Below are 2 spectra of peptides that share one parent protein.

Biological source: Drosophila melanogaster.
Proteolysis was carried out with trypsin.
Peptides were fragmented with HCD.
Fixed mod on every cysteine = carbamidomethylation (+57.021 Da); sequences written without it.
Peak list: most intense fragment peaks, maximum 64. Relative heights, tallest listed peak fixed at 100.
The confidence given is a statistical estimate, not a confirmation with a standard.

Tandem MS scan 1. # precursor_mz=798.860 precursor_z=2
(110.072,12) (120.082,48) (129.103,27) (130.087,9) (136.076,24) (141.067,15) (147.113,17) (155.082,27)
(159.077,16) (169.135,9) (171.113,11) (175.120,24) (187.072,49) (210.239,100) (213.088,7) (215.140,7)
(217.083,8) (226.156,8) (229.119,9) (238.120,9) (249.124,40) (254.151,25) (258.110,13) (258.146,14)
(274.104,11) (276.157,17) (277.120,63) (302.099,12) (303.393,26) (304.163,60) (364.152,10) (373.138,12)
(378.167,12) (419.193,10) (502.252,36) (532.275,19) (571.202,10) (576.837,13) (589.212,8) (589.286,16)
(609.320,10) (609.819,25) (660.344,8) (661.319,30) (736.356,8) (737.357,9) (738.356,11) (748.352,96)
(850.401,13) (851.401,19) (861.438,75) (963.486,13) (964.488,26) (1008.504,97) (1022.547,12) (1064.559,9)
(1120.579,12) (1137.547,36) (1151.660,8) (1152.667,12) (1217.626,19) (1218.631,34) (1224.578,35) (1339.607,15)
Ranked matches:
1) ADADSEFLSELDER 99%
Annotation: F immonium at 120.082; a2 at 159.077; y1 at 175.120; b2 at 187.072; internal SE at 217.083; internal LD at 229.119; b3 at 258.110; internal ADS at 274.104; internal DAD at 302.099; y2 at 304.163; internal SEF at 364.152; b4 at 373.138; y3 at 419.193; y4 at 532.275; b6-H2O at 571.202; b6 at 589.212; y5 at 661.319; y6 at 748.352; y7 at 861.438; y8 at 1008.504; y9 at 1137.547; y10 at 1224.578; y11 at 1339.607
Likely also present: FETPGVLNFSPEEK (2+, m/z 797.40): y1 at 147.113; y2 at 276.157; b2 at 277.120; b3 at 378.167; y4 at 502.252; y5 at 589.286; y6 at 736.356; y7 at 850.401; y8 at 963.486

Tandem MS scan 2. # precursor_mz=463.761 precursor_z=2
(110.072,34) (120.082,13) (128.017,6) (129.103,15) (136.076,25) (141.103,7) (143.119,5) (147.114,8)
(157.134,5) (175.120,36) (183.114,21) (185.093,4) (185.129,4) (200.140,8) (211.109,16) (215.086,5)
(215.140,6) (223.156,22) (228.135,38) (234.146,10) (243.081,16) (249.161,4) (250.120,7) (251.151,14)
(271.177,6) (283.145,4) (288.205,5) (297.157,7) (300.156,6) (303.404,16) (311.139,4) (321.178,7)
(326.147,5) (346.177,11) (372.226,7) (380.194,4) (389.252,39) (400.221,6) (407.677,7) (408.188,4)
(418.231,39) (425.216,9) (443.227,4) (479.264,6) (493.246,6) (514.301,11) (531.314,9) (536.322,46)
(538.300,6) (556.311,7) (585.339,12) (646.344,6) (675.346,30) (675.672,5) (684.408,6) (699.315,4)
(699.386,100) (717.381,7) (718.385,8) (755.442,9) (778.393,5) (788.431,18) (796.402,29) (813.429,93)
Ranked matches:
1) INYFTLR 99%
Annotation: F immonium at 120.082; Y immonium at 136.076; y1 at 175.120; a2 at 200.140; b2-NH3 at 211.109; internal TL at 215.140; b2 at 228.135; y2-NH3 at 271.177; internal YF-CO at 283.145; y2 at 288.205; internal YF at 311.139; y3-NH3 at 372.226; y3 at 389.252; y4 at 536.322; y5 at 699.386; y6-NH3 at 796.402; y6 at 813.429

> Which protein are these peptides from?
Evolutionarily conserved signaling intermediate in Toll pathway, mitochondrial (ECSIT, Q9U6M0).

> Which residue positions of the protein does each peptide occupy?
INYFTLR (276-282), ADADSEFLSELDER (283-296).

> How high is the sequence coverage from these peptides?
5% of the sequence (21 out of 409 residues).